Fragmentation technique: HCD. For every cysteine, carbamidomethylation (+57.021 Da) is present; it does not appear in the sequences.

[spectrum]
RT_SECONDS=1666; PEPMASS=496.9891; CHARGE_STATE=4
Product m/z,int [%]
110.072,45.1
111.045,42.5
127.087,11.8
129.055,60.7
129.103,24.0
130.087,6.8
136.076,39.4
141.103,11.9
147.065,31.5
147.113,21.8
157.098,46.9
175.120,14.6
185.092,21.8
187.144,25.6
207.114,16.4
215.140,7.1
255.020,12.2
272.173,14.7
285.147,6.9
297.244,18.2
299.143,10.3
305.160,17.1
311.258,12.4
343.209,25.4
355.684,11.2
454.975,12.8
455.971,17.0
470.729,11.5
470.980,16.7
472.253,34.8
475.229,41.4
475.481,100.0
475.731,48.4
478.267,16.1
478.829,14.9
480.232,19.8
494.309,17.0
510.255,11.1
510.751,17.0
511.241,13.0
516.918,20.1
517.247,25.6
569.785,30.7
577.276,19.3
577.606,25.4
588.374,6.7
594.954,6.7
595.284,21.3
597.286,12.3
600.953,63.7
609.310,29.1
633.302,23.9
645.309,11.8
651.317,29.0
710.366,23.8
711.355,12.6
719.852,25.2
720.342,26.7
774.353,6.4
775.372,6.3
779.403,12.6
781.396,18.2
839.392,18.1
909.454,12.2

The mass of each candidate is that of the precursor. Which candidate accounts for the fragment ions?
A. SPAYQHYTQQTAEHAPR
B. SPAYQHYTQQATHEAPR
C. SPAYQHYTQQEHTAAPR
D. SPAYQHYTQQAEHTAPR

SPAYQHYTQQATHEAPR, candidate B. b and y ions matched: 15 for A, 18 for B, 13 for C and 15 for D.

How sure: 0.99
Matched peaks: 110.07 is imm H | 136.08 is imm Y | 157.10 is a2 | 175.12 is y1 | 185.09 is b2 | 272.17 is y2 | 305.16 is y5++ | 343.21 is y3 | 355.68 is y6++ | 472.25 is y4 | 475.23 is y16++++ | 480.23 is y12+++ | 510.26 is y9-H2O++ | 510.75 is y9-NH3++ | 569.79 is y10++ | 577.28 is y14+++ | 577.61 is y14+++ isotope | 600.95 is y15+++ | 609.31 is y5 | 633.30 is y16+++ | 651.32 is y11++ | 710.37 is y6 | 719.85 is y12++ | 775.37 is y13-NH3++ | 781.40 is y7 | 909.45 is y8